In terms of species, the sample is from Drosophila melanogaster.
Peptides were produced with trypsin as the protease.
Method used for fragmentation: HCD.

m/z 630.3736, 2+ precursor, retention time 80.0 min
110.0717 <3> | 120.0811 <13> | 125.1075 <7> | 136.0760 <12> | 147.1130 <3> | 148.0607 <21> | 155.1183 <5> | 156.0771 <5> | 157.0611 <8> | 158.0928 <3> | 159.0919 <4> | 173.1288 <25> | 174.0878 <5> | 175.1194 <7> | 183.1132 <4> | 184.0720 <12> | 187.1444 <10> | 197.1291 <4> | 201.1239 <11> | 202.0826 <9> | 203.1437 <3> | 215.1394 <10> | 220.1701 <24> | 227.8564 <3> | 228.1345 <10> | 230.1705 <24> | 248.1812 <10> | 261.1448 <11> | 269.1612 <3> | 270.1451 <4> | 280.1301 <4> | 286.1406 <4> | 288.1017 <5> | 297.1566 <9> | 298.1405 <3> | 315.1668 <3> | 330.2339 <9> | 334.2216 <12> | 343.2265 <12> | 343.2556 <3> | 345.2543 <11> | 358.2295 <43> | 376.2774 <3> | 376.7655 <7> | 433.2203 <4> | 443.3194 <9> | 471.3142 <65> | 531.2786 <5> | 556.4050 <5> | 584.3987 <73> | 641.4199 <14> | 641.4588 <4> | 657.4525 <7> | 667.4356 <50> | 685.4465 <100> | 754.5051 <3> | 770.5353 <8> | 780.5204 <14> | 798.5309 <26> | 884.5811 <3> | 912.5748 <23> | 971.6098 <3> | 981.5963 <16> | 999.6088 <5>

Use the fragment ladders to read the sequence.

A neutral mass of 1258.733 Da follows from the precursor at m/z 630.3736 with charge 2+.

The b-ion series, read from the N-terminus, with a start of 1.007 (one proton):
b1 358.2295: +357.2222 = Q with the terminal +229.16
b2 471.3142: +113.0847 = L/I
b3 584.3987: +113.0845 = L/I
b4 685.4465: +101.0478 = T
b5 798.5309: +113.0844 = L/I
b6 912.5748: +114.0439 = N
b7 999.6088: +87.0340 = S
End of the b ladder to MH+ - H2O: 242.12 = a gap that could be E + L/I, or N + Q

Result: [TMT6plex]-QLLTLNS[242.12 Da], incomplete where a mass is shown. I and L are not distinguished.

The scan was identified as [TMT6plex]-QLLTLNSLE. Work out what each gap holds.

The gap of 242.12 is LE, calculated 242.127.
The whole peptide comes to 1258.734 Da, against 1258.733 measured.

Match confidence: 0.99
Ions assigned: 148.0607 -> y1, 173.1288 -> internal SL-28, 174.0878 -> internal NS-28, 183.1132 -> internal SL-18, 184.0720 -> internal NS-18, 187.1444 -> internal LT-28, 197.1291 -> internal LT-18, 201.1239 -> internal SL, 202.0826 -> internal NS, 215.1394 -> internal LT, 228.1345 -> internal LN, 230.1705 -> tag ion, 261.1448 -> y2, 297.1566 -> internal LNS-18, 315.1668 -> internal LNS, 330.2339 -> a1, 358.2295 -> b1, 443.3194 -> a2, 471.3142 -> b2, 556.4050 -> a3, 584.3987 -> b3, 657.4525 -> a4, 667.4356 -> b4-18, 685.4465 -> b4, 770.5353 -> a5, 780.5204 -> b5-18, 798.5309 -> b5, 884.5811 -> a6, 912.5748 -> b6, 971.6098 -> a7, 981.5963 -> b7-18, 999.6088 -> b7